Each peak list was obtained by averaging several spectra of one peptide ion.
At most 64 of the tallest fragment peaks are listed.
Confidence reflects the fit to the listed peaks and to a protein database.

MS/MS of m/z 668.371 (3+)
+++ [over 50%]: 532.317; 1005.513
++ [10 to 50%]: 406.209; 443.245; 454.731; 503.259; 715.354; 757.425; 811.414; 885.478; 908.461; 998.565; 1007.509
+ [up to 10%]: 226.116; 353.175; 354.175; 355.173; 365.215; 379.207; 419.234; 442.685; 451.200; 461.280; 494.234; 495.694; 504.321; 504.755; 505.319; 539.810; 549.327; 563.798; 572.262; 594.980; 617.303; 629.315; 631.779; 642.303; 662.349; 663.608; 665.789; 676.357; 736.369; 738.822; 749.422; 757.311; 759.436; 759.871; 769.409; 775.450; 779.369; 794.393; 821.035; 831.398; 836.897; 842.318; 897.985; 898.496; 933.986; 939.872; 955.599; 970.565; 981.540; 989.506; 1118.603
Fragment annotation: 226.116 [int PQ]; 354.175 [int PQQ]; 355.173 [int PQQ 13C]; 406.209 [y7++]; 419.234 [b4]; 443.245 [b8++]; 454.731 [y8++]; 503.259 [y9++]; 504.321 [a5]; 532.317 [b5]; 549.327 [int PIIPQ]; 617.303 [y5]; 662.349 [precursor-H2O+++]; 757.425 [b7]; 794.393 [y7-NH3]; 811.414 [y7]; 885.478 [b8]; 897.985 [y16++]; 898.496 [y16++ 13C]; 908.461 [y8]; 970.565 [a9]; 981.540 [b9-NH3]; 998.565 [b9]; 1005.513 [y9]; 1118.603 [y10]
Proposed peptide: HAPIIPQQLPPPPYAHAR
Probability correct: 99%
Chemical formula: C94H143N27O22
Monoisotopic mass: 2002.0901 Da
Share of listed intensity explained: 76%
Backbone bonds with an ion: 9 of 17

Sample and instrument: The sample is from Zea mays. Peptide fragmentation: CID.